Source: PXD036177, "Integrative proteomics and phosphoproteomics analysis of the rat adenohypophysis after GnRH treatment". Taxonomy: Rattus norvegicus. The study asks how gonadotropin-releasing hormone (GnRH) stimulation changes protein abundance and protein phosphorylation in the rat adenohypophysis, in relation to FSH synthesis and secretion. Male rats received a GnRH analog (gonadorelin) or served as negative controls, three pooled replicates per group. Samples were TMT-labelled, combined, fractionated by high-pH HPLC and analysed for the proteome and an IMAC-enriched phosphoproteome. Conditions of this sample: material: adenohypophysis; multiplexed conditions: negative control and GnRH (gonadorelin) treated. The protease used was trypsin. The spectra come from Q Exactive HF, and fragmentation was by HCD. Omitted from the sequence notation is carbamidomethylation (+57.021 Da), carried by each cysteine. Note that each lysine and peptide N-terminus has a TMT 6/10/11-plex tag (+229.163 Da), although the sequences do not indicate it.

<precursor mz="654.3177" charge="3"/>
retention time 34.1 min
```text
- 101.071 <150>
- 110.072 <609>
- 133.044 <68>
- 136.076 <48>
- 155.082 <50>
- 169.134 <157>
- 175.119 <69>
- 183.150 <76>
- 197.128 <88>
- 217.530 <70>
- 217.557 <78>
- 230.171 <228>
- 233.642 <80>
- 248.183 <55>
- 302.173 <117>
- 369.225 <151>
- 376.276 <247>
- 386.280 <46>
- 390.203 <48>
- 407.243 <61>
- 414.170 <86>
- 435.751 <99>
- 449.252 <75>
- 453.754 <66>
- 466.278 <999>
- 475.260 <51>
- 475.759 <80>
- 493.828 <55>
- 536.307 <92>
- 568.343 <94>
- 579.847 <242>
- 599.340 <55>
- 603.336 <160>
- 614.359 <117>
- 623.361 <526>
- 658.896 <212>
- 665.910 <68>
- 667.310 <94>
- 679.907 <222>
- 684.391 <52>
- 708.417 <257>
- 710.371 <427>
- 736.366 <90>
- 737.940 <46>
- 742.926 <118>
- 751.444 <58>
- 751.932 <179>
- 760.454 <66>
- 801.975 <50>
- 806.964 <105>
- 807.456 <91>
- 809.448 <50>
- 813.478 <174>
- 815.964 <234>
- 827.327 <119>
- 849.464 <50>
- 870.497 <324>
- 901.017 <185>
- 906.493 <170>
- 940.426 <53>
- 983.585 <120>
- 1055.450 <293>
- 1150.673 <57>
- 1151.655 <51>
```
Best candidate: CYNCLDPVSSCK (confident)
Modified residues: only the fixed ones | Elemental formula: C76[13C]8H135N19[15N]2O26S3 | Error: +2.8 ppm | Share of listed intensity explained: 22% | Neutral mass: 1959.931 Da | Order taken from the database: Y2-N3
Fragment assignments: 376.28 y1 | 536.31 y2 | 710.37 y4 | 809.45 y5 | 906.49 y6 | 453.75 y6^2 | 390.20 b1 | 667.31 b3 | 827.33 b4 | 940.43 b5 | 1055.45 b6 | 133.04 imm(C(cam)) | 136.08 imm(Y) | 230.17 cleaved tag
Further peaks fit a co-eluting peptide: KLASQGDSIGSQLGPIHPPPR/4 at m/z 654.13, with 175.12 y1 | 369.23 y3 | 466.28 y4 | 603.34 y5 | 813.48 y7 | 870.50 y8 | 983.59 y9